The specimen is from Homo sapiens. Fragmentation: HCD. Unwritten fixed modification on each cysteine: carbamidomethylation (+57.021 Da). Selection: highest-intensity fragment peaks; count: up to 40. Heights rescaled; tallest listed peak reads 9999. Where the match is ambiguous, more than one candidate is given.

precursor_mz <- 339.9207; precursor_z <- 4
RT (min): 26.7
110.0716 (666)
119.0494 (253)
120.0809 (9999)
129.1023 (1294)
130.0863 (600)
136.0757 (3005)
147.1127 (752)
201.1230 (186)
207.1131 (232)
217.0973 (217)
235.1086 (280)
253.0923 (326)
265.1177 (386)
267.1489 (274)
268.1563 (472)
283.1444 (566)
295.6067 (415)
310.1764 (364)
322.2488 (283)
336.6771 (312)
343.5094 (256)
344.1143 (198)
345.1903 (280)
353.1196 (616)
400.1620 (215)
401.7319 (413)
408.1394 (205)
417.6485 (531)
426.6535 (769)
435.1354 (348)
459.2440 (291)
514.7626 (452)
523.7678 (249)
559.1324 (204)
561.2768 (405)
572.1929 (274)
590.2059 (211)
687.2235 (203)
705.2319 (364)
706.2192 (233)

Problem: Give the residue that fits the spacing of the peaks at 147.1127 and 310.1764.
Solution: The spacing of 163.0637 matches tyrosine (Y), whose residue mass is 163.0633.

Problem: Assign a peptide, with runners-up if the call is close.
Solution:
1. FYEDLKNHYK 0.99

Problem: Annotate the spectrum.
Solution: {"y1": 147.1127, "y2": 310.1764, "y4": 561.2768, "y5 2+": 345.1903, "y6 2+": 401.7319, "y6 3+": 268.1563, "y7 2+": 459.2440, "y8 2+": 523.7678, "y1-H2O": 129.1023, "y1-NH3": 130.0863, "y5-NH3 2+": 336.6771, "y8-H2O 2+": 514.7626, "a2": 283.1444, "int(YED)": 408.1394, "H immonium": 110.0716, "F immonium": 120.0809, "Y immonium": 136.0757}

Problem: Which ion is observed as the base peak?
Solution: At m/z 120.0809: F immonium, corresponding to the immonium ion of phenylalanine.

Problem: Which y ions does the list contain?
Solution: y1, y2, y4, y5, y6, y7 and y8.

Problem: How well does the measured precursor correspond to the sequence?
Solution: Error +2.0 ppm vs. calculated m/z 339.9200.